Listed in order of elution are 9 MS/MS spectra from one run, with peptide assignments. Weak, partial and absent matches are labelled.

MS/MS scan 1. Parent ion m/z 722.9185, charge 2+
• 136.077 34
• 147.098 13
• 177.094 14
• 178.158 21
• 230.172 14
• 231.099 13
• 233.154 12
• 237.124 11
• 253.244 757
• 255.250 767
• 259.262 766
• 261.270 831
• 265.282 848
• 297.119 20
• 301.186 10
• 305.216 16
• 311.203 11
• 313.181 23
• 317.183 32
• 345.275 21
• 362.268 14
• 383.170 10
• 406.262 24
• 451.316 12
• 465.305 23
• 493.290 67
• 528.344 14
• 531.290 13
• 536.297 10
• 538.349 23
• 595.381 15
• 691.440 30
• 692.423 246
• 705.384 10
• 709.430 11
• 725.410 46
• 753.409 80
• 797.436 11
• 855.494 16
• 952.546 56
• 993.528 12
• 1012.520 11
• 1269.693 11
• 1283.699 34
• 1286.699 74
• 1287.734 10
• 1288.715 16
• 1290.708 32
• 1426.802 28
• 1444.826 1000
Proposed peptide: (+304.21)-TSPYPGSK(+304.21) - 90%
Fragment ions:
136.077,immonium Y
305.216,tag ion
406.262,b1
451.316,y1
465.305,a2
493.290,b2
538.349,y2
595.381,y3
692.423,y4
725.410,a4
753.409,b4
855.494,y5
952.546,y6
1444.826,p

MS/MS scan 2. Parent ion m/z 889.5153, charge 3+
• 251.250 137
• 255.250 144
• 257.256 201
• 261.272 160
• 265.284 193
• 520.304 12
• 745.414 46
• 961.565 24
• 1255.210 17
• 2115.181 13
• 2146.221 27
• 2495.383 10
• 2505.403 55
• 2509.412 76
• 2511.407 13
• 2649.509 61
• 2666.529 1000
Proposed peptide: (+304.21)-GSAPQPQLLNNK(+304.21)EETK(+304.21) - 60%
Fragment ions:
520.304,b3
745.414,b5
961.565,y11 2+
2115.181,b14
2666.529,p

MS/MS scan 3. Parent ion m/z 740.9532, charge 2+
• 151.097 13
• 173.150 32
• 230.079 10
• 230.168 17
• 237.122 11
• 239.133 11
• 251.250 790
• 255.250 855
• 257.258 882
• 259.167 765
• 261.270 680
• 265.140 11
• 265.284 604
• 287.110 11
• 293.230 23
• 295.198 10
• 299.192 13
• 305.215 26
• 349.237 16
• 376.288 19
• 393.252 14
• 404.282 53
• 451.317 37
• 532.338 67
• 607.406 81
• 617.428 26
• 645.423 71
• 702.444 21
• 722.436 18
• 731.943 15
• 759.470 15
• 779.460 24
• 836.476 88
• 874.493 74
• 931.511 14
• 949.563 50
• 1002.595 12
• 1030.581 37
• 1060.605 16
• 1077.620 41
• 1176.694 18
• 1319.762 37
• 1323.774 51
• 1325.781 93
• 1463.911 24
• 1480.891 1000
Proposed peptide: (+304.21)-VQIGGDGVK(+304.21) - 90%
Fragment ions:
305.215,tag ion
376.288,a1
404.282,b1
451.317,y1
532.338,b2
607.406,y3
617.428,a3
645.423,b3
702.444,b4
722.436,y4
731.943,p-H2O 2+
759.470,b5
779.460,y5
836.476,y6
874.493,b6
931.511,b7
949.563,y7
1030.581,b8
1060.605,y8-NH3
1077.620,y8
1480.891,p

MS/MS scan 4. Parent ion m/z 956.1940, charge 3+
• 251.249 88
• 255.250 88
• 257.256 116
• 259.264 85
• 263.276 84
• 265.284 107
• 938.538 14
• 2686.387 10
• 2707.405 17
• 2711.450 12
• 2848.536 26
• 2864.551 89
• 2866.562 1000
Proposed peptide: (+304.21)-NAESPTSPVSGETTSSFK(+304.21)K(+304.21) - 60%
Fragment ions:
938.538,y12 2+
2866.562,p

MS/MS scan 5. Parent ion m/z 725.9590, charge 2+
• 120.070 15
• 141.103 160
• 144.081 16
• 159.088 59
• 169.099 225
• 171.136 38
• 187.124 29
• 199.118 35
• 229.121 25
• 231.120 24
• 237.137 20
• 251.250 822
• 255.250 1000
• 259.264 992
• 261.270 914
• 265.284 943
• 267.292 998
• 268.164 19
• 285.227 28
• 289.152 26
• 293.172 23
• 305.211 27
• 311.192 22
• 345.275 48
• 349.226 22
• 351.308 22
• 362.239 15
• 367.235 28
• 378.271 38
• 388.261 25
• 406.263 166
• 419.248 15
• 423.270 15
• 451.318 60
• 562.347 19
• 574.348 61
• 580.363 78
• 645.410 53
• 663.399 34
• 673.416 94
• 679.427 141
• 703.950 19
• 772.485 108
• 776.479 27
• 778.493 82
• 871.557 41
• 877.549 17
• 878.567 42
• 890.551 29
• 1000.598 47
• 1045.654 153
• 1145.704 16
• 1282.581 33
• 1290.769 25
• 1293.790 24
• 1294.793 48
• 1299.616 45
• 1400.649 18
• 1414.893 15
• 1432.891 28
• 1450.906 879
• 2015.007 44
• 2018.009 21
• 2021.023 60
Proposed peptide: (+304.21)-TPAVVVEK(+304.21) - 90%
Fragment ions:
305.211,tag ion
378.271,a1
406.263,b1
451.318,y1
562.347,y2-H2O
574.348,b3
580.363,y2
673.416,b4
679.427,y3
772.485,b5
778.493,y4
871.557,b6
1000.598,b7
1045.654,y7
1450.906,p

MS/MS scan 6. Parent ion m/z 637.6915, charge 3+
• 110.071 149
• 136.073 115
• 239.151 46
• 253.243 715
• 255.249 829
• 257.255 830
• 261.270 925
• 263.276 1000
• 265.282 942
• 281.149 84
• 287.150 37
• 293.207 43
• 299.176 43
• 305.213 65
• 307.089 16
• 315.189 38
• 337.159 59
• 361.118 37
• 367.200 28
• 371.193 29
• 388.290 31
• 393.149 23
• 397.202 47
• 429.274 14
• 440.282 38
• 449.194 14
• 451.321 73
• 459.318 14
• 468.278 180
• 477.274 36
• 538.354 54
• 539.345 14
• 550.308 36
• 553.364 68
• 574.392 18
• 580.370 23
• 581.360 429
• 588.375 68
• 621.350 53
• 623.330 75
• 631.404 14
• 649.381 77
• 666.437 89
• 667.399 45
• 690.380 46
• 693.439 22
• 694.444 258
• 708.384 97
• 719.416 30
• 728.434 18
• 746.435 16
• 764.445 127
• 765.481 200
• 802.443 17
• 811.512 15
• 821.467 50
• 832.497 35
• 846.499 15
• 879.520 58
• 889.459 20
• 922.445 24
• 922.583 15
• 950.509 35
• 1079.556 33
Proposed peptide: (+304.21)-TSGASLEEIMHK(+304.21) - 90%
Fragment ions:
110.071,immonium H
305.213,tag ion
451.321,y1
550.308,b3
588.375,y2
621.350,b4
690.380,b5-H2O
708.384,b5
719.416,y3
821.467,b6
832.497,y4
950.509,b7
1079.556,b8

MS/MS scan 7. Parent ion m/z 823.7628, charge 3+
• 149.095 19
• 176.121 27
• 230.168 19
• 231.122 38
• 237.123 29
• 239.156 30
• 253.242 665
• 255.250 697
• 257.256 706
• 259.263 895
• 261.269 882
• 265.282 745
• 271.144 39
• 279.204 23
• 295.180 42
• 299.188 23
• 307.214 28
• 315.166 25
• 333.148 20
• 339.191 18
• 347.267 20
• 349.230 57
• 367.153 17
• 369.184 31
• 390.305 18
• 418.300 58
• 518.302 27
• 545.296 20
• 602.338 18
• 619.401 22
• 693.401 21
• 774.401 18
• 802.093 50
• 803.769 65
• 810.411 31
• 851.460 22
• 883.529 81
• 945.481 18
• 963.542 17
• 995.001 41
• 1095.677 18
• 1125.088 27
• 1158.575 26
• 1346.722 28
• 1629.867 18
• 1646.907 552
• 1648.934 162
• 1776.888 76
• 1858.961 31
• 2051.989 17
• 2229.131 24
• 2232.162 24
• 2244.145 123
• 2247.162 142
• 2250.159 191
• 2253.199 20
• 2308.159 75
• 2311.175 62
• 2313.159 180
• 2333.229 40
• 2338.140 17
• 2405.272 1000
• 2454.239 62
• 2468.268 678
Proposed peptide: (+304.21)-IQM(+15.99)GTLC(+57.02)YSPDFEK(+304.21)R - 90%
Fragment ions:
390.305,a1
418.300,b1
693.401,b3
851.460,b5
883.529,y4
1776.888,y12
2051.989,y14

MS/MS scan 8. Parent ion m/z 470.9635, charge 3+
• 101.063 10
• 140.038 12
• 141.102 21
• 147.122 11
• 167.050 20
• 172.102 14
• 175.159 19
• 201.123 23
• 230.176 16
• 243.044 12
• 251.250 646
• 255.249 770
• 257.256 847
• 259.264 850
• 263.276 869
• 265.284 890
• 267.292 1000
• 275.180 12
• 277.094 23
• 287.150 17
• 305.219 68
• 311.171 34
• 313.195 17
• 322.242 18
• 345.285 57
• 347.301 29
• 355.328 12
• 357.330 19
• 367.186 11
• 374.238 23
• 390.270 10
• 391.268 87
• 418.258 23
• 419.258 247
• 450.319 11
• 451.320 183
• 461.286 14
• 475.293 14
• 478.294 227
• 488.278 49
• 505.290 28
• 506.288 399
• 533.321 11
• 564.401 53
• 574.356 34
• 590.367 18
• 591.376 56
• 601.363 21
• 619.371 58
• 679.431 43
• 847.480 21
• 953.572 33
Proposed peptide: (+304.21)-NSILDLK(+304.21) - 99%
Fragment ions:
391.268,a1
419.258,b1
451.320,y1
478.294,a2
488.278,b2-H2O
506.288,b2
564.401,y2
591.376,a3
601.363,b3-H2O
619.371,b3
679.431,y3
847.480,b5

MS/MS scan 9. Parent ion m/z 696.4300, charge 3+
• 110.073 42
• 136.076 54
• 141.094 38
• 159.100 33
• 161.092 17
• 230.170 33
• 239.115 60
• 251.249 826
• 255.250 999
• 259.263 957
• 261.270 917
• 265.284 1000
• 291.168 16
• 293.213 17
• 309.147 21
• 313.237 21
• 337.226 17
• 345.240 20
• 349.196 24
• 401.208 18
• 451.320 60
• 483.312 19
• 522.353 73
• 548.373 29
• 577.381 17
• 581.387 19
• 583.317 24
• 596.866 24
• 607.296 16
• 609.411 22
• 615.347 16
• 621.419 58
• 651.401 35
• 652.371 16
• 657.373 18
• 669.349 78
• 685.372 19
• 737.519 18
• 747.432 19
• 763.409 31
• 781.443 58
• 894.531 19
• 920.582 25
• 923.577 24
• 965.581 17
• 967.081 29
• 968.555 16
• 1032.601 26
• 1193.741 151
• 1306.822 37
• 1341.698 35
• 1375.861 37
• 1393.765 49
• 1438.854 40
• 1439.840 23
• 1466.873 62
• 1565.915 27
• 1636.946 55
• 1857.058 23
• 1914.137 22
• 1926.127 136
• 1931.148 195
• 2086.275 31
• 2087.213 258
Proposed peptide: (+304.21)-K(+304.21)ILDDIC(+57.02)VAK(+304.21) - 90%
Fragment ions:
451.320,y1
522.353,y2
621.419,y3
737.519,b1
781.443,y4
894.531,y5
1193.741,b5
1306.822,b6
1438.854,a7
1466.873,b7
1565.915,b8
1636.946,b9

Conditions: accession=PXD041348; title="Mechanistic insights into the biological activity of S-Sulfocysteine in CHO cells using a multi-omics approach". Sample from Cricetulus griseus. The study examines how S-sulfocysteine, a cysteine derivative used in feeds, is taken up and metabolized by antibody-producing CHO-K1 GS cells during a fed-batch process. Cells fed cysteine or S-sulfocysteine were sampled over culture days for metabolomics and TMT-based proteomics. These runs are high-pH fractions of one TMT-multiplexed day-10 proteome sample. Cell pellets lysed in RIPA, reduced/alkylated, on-bead trypsin digestion (KingFisher), TMTpro 16plex labeling, mixed, high-pH reversed-phase fractionation; nanoLC on Aurora C18 column with timsTOF Pro in DDA-PASEF positive mode. Sample details: run type: fraction series; strain: CHO-K1 GS; material: cells; extract: tryptic peptides, high pH reversed-phase fraction; fraction: fraction 3. The peptides result from digestion with trypsin. The peptides were measured on timsTOF Pro.